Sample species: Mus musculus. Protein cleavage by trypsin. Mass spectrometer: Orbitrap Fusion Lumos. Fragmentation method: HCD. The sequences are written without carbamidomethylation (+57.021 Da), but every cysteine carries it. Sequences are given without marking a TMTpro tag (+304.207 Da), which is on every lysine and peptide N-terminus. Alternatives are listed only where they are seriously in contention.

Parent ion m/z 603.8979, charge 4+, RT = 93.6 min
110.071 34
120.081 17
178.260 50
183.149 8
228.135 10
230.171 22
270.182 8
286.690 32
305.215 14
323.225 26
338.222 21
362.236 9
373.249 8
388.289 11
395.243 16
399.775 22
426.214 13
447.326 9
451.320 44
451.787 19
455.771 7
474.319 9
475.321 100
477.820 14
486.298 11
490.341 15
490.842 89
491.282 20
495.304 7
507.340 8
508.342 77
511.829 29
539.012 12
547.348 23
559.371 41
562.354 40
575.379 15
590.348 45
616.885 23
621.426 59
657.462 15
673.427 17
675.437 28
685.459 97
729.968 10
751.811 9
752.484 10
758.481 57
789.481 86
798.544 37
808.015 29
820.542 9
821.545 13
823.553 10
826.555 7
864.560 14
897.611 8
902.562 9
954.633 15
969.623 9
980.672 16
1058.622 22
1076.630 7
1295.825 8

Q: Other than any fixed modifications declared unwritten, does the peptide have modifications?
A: No modification to report.

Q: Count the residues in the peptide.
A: It contains 14 residues.

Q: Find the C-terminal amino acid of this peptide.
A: Lysine, symbol K.

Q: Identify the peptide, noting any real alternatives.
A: {"GIPILVGLLDHPKK": "90%"}

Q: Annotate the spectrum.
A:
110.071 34 Imm-H
120.081 17 unassigned
178.260 50 unassigned
183.149 8 unassigned
228.135 10 unassigned
230.171 22 unassigned
270.182 8 internal LVG
286.690 32 unassigned
305.215 14 tag ion
323.225 26 unassigned
338.222 21 unassigned
362.236 9 b(1)
373.249 8 y(4)+++
388.289 11 unassigned
395.243 16 unassigned
399.775 22 unassigned
426.214 13 unassigned
447.326 9 a(2)
451.320 44 y(1)
451.787 19 unassigned
455.771 7 unassigned
474.319 9 unassigned
475.321 100 b(2)
477.820 14 unassigned
486.298 11 unassigned
490.341 15 unassigned
490.842 89 y(3)++
491.282 20 unassigned
495.304 7 unassigned
507.340 8 unassigned
508.342 77 unassigned
511.829 29 unassigned
539.012 12 y(9)+++
547.348 23 unassigned
559.371 41 y(4)++
562.354 40 unassigned
575.379 15 unassigned
590.348 45 unassigned
616.885 23 y(5)++
621.426 59 unassigned
657.462 15 a(4)
673.427 17 y(6)++
675.437 28 unassigned
685.459 97 b(4)
729.968 10 y(7)++
751.811 9 unassigned
752.484 10 unassigned
758.481 57 y(8)++
789.481 86 unassigned
798.544 37 b(5)
808.015 29 y(9)++
820.542 9 unassigned
821.545 13 unassigned
823.553 10 unassigned
826.555 7 unassigned
864.560 14 y(10)++
897.611 8 b(6)
902.562 9 unassigned
954.633 15 b(7)
969.623 9 y(12)++
980.672 16 y(3)
1058.622 22 unassigned
1076.630 7 unassigned
1295.825 8 b(10)
Likely also present: GSIINISSIIGK [z=3] - y(2) = 508.342, b(3) = 562.354, y(3) = 621.426, b(4) = 675.437, b(5) = 789.481, y(5) = 821.545, b(6) = 902.562, b(8) = 1076.630